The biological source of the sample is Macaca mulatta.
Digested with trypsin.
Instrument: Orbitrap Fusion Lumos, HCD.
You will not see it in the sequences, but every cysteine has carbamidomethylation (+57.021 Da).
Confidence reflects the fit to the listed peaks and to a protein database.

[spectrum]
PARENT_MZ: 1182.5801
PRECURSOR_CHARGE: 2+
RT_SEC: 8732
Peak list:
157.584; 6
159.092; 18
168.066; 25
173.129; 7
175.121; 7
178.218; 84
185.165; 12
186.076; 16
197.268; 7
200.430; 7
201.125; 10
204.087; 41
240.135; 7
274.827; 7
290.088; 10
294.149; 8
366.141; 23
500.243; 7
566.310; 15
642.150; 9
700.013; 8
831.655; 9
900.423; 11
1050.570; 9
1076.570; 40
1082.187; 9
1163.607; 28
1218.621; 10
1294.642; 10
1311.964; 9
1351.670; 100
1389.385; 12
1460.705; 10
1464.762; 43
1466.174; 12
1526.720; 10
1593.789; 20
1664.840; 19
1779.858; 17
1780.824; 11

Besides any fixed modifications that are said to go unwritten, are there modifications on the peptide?
No.

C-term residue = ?
Arginine, R.

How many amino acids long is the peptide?
A total of 20 residues.

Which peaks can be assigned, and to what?
imm(W) 159.092, y1 175.121, a2 185.165, y4 566.310, b8 900.423, y8 1076.570, y9 1163.607, y10 1294.642, y11 1351.670, y12 1464.762, y13 1593.789, y14 1664.840, y15 1779.858, b16-H2O 1780.824

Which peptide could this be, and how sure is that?
IVEGWDAEIGMSPWQVMLFR (99%)

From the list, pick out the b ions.
b8.

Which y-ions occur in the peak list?
y1, y4, y8, y9, y10, y11, y12, y13, y14 and y15.

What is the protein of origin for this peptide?
Prothrombin (F2, A0A5F8AUQ8), residues 408 to 427 (not unique: other genes encoding it, 1).